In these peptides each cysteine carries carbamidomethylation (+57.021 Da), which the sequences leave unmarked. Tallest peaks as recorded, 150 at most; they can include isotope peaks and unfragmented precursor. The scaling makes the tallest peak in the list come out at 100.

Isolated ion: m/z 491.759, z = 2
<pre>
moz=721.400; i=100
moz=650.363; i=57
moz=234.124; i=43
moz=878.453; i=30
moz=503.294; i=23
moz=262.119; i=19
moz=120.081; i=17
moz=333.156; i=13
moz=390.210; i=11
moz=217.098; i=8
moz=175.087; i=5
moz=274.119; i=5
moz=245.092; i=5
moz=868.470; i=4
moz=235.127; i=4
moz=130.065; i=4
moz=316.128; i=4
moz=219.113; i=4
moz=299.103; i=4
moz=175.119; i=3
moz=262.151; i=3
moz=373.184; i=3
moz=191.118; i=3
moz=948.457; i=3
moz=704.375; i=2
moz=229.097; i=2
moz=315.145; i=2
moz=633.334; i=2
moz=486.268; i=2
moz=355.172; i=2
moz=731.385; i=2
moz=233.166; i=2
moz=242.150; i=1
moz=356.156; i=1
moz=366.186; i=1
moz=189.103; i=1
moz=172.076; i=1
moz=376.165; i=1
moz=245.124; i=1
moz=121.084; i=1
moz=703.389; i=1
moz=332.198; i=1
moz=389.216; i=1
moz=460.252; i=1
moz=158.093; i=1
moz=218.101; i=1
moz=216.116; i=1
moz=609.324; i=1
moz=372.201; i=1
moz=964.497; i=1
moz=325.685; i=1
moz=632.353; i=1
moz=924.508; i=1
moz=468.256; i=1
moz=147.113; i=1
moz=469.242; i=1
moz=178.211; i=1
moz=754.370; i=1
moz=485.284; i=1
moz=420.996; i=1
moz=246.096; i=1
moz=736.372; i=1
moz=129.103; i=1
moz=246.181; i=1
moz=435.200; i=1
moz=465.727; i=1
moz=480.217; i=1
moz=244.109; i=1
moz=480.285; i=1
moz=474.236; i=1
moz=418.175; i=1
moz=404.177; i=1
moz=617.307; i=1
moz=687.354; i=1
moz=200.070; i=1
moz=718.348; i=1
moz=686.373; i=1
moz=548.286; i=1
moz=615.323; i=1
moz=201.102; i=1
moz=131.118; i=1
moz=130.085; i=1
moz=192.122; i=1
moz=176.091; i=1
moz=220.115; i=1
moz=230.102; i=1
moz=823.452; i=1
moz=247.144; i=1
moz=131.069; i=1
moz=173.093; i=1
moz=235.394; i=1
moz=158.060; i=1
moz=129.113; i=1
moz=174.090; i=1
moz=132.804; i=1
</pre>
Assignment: NFAFLQSR
Posterior probability: 0.99
Molecular formula: C45H67N13O12
Order taken from the database: none
Peak annotations: F immonium 120.081, F immonium isotope 121.084, R immonium 129.113, y1-NH3 158.093, y1 175.119, internal FA-CO 191.118, internal FA-CO isotope 192.122, internal FA 219.113, internal FA isotope 220.115, a2 234.124, a2 isotope 235.127, internal LQ 242.150, b2-H2O 244.109, b2-NH3 245.092, y2-NH3 245.124, b2-NH3 isotope 246.096, b2 262.119, y2 262.151, b3-H2O 315.145, b3-NH3 316.128, y5 2+ 325.685, internal AFL 332.198, b3 333.156, y3-H2O 372.201, y3-NH3 373.184, internal FLQ 389.216, y3 390.210, y4-H2O 485.284, y4-NH3 486.268, y4 503.294, y5-H2O 632.353, y5-NH3 633.334, y5 650.363, y6-H2O 703.389, y6-NH3 704.375, y6 721.400, y7 868.470

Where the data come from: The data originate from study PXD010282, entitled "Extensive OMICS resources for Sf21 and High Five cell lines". The study covers Spodoptera frugiperda and Trichoplusia ni. Sample conditions: strain: High Five; material: cells; extract: tryptic peptides, high pH reversed-phase prefractionated; method: MaxQuant Andromeda peak list, HCD FTMS. enzyme=trypsin. Where isotope peaks gave a fragment's charge, it was converted to its singly charged m/z.